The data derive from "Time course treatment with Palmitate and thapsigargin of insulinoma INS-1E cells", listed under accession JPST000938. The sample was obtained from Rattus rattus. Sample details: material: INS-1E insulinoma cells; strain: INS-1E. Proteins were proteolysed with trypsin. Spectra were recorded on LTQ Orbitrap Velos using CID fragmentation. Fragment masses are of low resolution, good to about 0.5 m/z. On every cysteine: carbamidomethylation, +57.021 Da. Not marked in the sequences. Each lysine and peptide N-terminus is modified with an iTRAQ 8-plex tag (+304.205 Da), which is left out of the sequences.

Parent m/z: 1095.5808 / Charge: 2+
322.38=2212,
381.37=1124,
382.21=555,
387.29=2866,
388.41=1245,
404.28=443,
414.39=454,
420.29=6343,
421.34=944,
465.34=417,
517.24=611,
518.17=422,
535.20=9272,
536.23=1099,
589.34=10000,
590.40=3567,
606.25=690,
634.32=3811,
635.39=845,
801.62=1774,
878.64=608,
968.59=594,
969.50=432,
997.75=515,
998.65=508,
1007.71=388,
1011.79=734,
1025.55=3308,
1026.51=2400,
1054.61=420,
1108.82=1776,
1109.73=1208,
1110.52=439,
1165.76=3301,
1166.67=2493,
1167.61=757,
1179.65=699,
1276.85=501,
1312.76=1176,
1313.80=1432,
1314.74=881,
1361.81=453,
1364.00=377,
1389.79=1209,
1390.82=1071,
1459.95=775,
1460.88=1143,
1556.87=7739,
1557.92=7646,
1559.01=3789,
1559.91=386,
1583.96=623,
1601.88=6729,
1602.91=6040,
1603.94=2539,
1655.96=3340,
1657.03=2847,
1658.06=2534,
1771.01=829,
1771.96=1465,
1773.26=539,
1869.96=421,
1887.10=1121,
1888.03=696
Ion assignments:
322.38  y2 +FR
589.34  y5 +PAV
801.62  y7 +PD
1011.79  y9 +PL
1108.82  y10 +P
1165.76  y11 +G
1312.76  y12 +F
1459.95  y13 +F
1556.87  y14 +P
1655.96  y15 +V
1771.01  y16 +D
420.29  b1 +D
535.20  b2 +D
634.32  b3 +V
878.64  b5 +PF
1025.55  b6 +F
1179.65  b8 +GP
1276.85  b9 +P
1389.79  b10 +L
1601.88  b12 +PD
404.28  y3-17
517.24  b2-18
1007.71  b6-18
1583.96  b12-18
606.25  a3
997.75  a6
1054.61  a7
1361.81  a10
536.23  b2 isotope
590.40  y5 isotope
635.39  b3 isotope
1026.51  b6 isotope
1109.73  y10 isotope
1166.67  y11 isotope
1390.82  b10 isotope
1557.92  y14 isotope
1602.91  b12 isotope
1657.03  y15 isotope
Proposed sequence: DDVPFFGPPLPDPAVFR 99%
Mods: only the fixed ones
Calculated monoisotopic mass: 2189.1464 Da
Precursor error: +0.3 ppm
Bonds covered: 12 of 16
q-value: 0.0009
Observed mass: 2189.147 Da
Order not fixed by the main ion series: P11-D12, P13-V15, F16-R17